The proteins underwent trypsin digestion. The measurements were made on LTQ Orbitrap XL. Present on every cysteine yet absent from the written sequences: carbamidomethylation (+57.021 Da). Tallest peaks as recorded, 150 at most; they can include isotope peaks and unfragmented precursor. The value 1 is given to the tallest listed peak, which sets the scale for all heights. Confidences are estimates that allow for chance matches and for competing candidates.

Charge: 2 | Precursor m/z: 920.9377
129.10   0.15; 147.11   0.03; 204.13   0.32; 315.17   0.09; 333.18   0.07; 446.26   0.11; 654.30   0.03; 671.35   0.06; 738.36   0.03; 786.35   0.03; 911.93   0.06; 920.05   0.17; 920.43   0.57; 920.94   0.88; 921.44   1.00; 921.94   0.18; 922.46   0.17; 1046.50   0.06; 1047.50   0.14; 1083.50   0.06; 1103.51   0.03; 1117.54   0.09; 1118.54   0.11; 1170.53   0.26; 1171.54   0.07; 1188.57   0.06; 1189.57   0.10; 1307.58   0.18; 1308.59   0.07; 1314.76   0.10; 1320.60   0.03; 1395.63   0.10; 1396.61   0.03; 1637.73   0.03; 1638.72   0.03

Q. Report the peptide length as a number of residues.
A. 16 residues in total.

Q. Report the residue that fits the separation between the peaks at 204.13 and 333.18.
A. That is a gap of 129.05, so it matches glutamate (E) (residue mass 129.04).

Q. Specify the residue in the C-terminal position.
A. K (lysine).

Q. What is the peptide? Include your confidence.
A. VGLTYHSMVDYELEGK
Probability: 90%
Other candidates: none

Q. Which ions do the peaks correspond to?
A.
- 921.44: p++ 13C
- 920.94: p++
- 204.13: y2
- 1170.53: y10
- 1307.58: y11
- 921.94: p++ 13C2
- 129.10: a2
- 446.26: y4
- 1395.63: b12
- 315.17: y3-H2O
- 1171.54: y10 13C
- 1308.59: y11 13C
- 333.18: y3
- 1083.50: y9
- 911.93: p-H2O++
- 671.35: b6
- 738.36: y6
- 1637.73: b14
- 147.11: y1
- 786.35: y13++
- 1103.51: b10
- 654.30: y11++

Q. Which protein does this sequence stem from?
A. Long-chain fatty acid transporter (PP_1689, Q88M85), residues 220 to 235.